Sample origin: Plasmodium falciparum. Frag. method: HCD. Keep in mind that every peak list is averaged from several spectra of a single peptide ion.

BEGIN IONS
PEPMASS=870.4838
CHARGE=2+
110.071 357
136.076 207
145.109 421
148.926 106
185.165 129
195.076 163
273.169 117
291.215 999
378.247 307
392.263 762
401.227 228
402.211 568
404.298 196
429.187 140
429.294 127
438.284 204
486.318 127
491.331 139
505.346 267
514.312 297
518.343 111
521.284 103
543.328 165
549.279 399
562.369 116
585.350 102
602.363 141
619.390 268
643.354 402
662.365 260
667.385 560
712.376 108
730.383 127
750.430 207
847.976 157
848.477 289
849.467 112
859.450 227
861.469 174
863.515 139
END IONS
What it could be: {"(+144.10)-QQLESFLMNITK(+144.10)": 0.99}
Theoretical neutral mass: 1738.9531 Da; Bond coverage: 11 of 11; Order taken from the database: none
What each peak is: 291.22: y_1; 392.26: y_2; 145.11: cleaved tag; 643.35: b_4; 514.31: b_3; 619.39: y_4; 505.35: y_3; 401.23: b_2; 859.45: b_6-H2O; 750.43: y_5; 602.36: y_4-NH3; 863.52: y_6; 486.32: a_3; 730.38: b_5; 273.17: b_1; 712.38: b_5-H2O